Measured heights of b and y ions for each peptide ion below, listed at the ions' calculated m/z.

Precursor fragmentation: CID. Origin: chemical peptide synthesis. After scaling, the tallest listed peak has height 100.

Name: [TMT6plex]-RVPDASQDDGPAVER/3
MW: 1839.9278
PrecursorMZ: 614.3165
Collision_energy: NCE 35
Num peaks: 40
175.119 3 y1
237.637 3 y4++
291.700 3 b3++
304.162 5 y2
314.674 4 y6++
349.213 100 b4++
372.188 3 y7++
384.732 4 b5++
386.271 8 b1
403.230 3 y3
428.248 14 b6++
429.701 3 y8++
474.267 4 y4
485.340 10 b2
492.277 25 b7++
493.731 1 y9++
537.247 11 y10++
549.791 45 b8++
571.320 33 y5
572.765 25 y11++
582.393 73 b3
607.304 47 b9++
628.341 93 y6
630.279 12 y12++
635.815 5 b10++
678.805 14 y13++
684.341 7 b11++
697.419 7 b4
719.860 19 b12++
728.339 5 y14++
743.368 25 y7
768.457 21 b5
769.394 11 b13++
833.915 33 b14++
855.489 4 b6
858.395 12 y8
983.547 3 b7
986.454 3 y9
1073.486 8 y10
1144.523 18 y11

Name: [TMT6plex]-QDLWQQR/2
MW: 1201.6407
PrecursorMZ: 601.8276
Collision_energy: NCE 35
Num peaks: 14
175.119 7 y1
303.178 2 y2
309.161 2 y4++
358.229 13 b1
365.703 1 y5++
431.236 4 y3
473.256 100 b2
586.340 45 b3
617.315 12 y4
730.399 95 y5
772.419 27 b4
845.426 22 y6
900.478 20 b5
1028.536 22 b6

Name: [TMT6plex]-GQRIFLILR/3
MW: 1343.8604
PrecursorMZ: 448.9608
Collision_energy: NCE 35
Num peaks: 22
175.119 24 y1
286.179 45 b3++
287.192 8 b1
288.203 8 y2
331.223 1 y5++
342.721 4 b4++
387.765 1 y6++
401.287 27 y3
415.250 12 b2
416.256 16 b5++
465.816 3 y7++
472.798 36 b6++
514.371 35 y4
529.340 83 b7++
529.845 51 y8++
571.351 11 b3
585.882 100 b8++
661.440 36 y5
774.524 20 y6
944.588 4 b6
1057.672 4 b7
1058.683 3 y8

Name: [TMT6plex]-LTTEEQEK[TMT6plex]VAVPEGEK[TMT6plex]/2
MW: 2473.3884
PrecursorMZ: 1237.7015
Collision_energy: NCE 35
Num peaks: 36
376.276 5 y1
505.318 2 y2
562.340 16 y3
674.392 4 b4
691.382 3 y4
707.937 2 y9++
709.401 3 b8++
758.935 3 b9++
772.458 2 y10++
788.435 98 y5
794.453 6 b10++
803.435 2 b5
836.488 2 y11++
843.988 11 b11++
887.504 12 y6
901.009 3 y12++
931.493 3 b6
957.035 3 b13++
958.541 22 y7
965.530 1 y13++
985.546 1 b14++
1016.054 3 y14++
1050.067 4 b15++
1057.609 11 y8
1060.536 8 b7
1066.578 6 y15++
1414.867 11 y9
1417.794 18 b8
1516.862 23 b9
1543.910 3 y10
1587.899 40 b10
1671.968 5 y11
1686.968 100 b11
1801.011 3 y12
1913.063 9 b13
1930.053 1 y13

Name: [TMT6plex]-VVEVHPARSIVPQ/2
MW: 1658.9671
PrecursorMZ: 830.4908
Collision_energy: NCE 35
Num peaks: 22
244.129 5 y2
329.239 6 b1
343.198 1 y3
428.307 5 b2
557.350 22 b3
559.338 5 b8++
602.854 7 b9++
656.418 20 b4
659.396 33 b10++
699.415 4 y6
708.930 100 b11++
757.456 16 b12++
770.452 1 y7
793.477 19 b5
867.505 30 y8
961.567 2 b7
1004.564 21 y9
1103.632 11 y10
1232.675 8 y11
1317.784 4 b10
1331.743 11 y12
1416.852 34 b11

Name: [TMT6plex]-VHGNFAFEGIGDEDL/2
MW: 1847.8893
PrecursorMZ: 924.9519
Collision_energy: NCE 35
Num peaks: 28
329.239 6 b1
376.171 3 y3
466.298 13 b2
491.198 2 y4
501.772 6 b7++
523.319 3 b3
548.220 14 y5
566.293 17 b8++
594.804 100 b9++
637.362 31 b4
651.346 25 b10++
661.304 9 y6
679.856 20 b11++
718.325 32 y7
737.370 70 b12++
784.430 19 b5
801.891 12 b13++
847.368 16 y8
855.467 42 b6
994.436 9 y9
1002.536 36 b7
1065.474 4 y10
1131.578 44 b8
1188.600 10 b9
1212.542 2 y11
1301.684 27 b10
1358.705 2 b11
1383.606 3 y13

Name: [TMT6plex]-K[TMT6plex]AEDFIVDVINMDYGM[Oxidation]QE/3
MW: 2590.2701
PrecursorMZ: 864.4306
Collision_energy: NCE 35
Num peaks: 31
276.119 2 y2
329.736 2 b2++
423.154 2 y3
451.771 7 b4++
480.176 6 y4
525.305 2 b5++
581.847 20 b6++
587.428 3 b1
631.381 34 b7++
643.239 10 y5
658.465 4 b2
688.895 23 b8++
738.429 60 b9++
758.266 20 y6
787.508 2 b3
794.971 100 b10++
851.993 22 b11++
889.307 7 y7
902.535 2 b4
917.513 54 b12++
975.026 54 b13++
1003.350 30 y8
1056.558 72 b14++
1085.069 21 b15++
1116.434 12 y9
1158.586 58 b16++
1215.502 3 y10
1222.616 4 b17++
1330.529 6 y11
1376.783 1 b8
1429.597 2 y12

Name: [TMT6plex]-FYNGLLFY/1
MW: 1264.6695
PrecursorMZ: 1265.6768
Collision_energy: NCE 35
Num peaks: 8
377.239 4 b1
540.302 7 b2
654.345 13 b3
711.366 25 b4
824.450 67 b5
889.445 2 y7
937.534 100 b6
1084.603 93 b7

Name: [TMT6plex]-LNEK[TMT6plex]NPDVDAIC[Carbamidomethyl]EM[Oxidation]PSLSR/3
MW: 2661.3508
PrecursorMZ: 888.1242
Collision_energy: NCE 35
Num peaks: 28
343.254 5 b1
472.302 8 b4++
529.324 13 b5++
559.320 13 y5
577.850 5 b6++
586.340 11 b3
635.364 100 b7++
684.898 18 b8++
706.355 8 y6
742.411 71 b9++
777.930 37 b10++
834.472 89 b11++
835.398 13 y7
914.487 3 b12++
979.009 24 b13++
995.428 13 y8
1039.016 5 y16++
1052.526 13 b14++
1057.641 5 b5
1103.538 3 y17++
1108.513 8 y9
1144.569 5 b16++
1160.559 8 y18++
1179.550 24 y10
1244.627 5 b18++
1294.577 8 y11
1393.645 18 y12
1605.725 5 y14

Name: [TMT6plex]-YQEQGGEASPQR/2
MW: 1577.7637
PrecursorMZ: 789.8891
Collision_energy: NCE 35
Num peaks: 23
303.178 2 y2
393.234 30 b1
400.230 17 y3
401.196 3 y8++
487.262 18 y4
521.292 34 b2
529.747 2 y10++
558.299 85 y5
650.335 62 b3
687.342 7 y6
744.363 18 y7
778.393 37 b4
801.385 29 y8
835.415 17 b5
892.436 18 b6
929.444 49 y9
1021.479 100 b7
1058.486 35 y10
1092.516 46 b8
1179.548 71 b9
1186.545 42 y11
1276.601 8 b10
1404.659 23 b11